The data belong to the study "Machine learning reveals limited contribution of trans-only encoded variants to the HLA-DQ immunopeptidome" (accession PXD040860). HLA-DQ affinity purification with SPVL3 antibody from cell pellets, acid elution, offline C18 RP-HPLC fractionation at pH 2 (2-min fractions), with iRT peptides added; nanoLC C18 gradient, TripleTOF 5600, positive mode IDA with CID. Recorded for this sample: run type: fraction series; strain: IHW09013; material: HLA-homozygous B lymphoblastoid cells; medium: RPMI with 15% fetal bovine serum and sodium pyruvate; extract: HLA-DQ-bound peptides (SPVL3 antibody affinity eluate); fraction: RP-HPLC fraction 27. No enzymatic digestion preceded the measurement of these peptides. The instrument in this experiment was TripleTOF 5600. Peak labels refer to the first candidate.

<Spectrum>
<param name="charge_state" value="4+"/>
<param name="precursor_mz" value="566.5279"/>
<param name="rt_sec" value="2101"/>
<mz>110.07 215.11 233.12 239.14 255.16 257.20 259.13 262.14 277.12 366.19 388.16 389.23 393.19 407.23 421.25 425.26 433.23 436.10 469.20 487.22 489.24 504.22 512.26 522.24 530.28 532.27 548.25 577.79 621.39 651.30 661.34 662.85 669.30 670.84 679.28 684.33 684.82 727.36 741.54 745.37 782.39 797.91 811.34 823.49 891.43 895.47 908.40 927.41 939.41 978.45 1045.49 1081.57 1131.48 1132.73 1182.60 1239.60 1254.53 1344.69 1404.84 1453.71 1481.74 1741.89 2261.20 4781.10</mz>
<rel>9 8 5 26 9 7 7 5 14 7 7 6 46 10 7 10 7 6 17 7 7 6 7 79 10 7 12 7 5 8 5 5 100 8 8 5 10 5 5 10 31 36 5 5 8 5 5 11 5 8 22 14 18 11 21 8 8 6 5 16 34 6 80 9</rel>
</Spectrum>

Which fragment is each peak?
669.30 y5, 522.24 y4, 393.19 y3, 797.91 b12++, 1481.74 b11, 782.39 y6, 1045.49 b8, 1453.71 a11, 277.12 internal-FE, 1081.57 y8, 684.82 b10++, 110.07 immonium H, 891.43 b7-NH3, 651.30 y5-H2O, 532.27 b12+++, 504.22 y4-H2O, 1741.89 b13, 262.14 y2, 908.40 b7, 895.47 y7

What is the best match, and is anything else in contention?
KVFESWMHHWLLFEMSR (very high, 99%)

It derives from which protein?
HLA class II histocompatibility antigen gamma chain (CD74, P04233), residues 179 to 195.

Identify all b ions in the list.
b7, b8, b10, b11, b12 and b13.